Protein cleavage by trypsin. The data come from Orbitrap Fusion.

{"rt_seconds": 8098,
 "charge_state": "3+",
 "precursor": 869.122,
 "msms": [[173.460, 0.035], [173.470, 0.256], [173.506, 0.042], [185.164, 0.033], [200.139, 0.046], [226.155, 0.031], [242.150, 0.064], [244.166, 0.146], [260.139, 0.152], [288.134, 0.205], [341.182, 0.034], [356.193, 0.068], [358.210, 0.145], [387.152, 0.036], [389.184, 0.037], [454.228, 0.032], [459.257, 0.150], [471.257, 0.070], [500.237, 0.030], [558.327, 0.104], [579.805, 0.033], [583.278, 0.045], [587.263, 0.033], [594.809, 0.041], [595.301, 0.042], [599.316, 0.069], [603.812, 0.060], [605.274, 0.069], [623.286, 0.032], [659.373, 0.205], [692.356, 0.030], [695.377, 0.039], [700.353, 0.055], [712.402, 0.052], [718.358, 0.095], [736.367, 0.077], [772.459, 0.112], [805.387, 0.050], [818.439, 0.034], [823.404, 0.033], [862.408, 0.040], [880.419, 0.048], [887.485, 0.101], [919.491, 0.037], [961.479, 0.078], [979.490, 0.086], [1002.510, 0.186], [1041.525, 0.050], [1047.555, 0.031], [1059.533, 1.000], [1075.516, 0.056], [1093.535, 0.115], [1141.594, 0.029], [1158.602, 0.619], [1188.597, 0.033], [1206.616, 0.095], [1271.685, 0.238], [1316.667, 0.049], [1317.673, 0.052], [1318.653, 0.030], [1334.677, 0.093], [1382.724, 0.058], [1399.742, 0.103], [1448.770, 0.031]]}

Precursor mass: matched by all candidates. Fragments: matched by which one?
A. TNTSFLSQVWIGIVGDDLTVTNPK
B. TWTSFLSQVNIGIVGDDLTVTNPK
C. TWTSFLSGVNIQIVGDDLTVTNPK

Answer: C
The number of matched b and y ions is 13 for A, 18 for B and 23 for C.

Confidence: firm
Matched peaks: 226.155 y2-H2O+, 242.150 internal IQ, 244.166 y2+, 260.139 a2+, 288.134 b2+, 341.182 y3-NH3+, 356.193 internal NIQ, 358.210 y3+, 387.152 internal VGDD, 389.184 b3+, 459.257 y4+, 558.327 y5+, 579.805 y11++, 605.274 b5-H2O+, 623.286 b5+, 659.373 y6+, 718.358 b6-H2O+, 736.367 b6+, 772.459 y7+, 805.387 b7-H2O+, 823.404 b7+, 862.408 b8-H2O+, 880.419 b8+, 887.485 y8+, 961.479 b9-H2O+, 979.490 b9+, 1002.510 y9+, 1041.525 y10-H2O+, 1059.533 y10+, 1075.516 b10-H2O+, 1093.535 b10+, 1158.602 y11+, 1188.597 b11-H2O+, 1206.616 b11+, 1271.685 y12+, 1316.667 b12-H2O+, 1317.673 b12-H2O+ iso1, 1334.677 b12+, 1382.724 y13-NH3+, 1399.742 y13+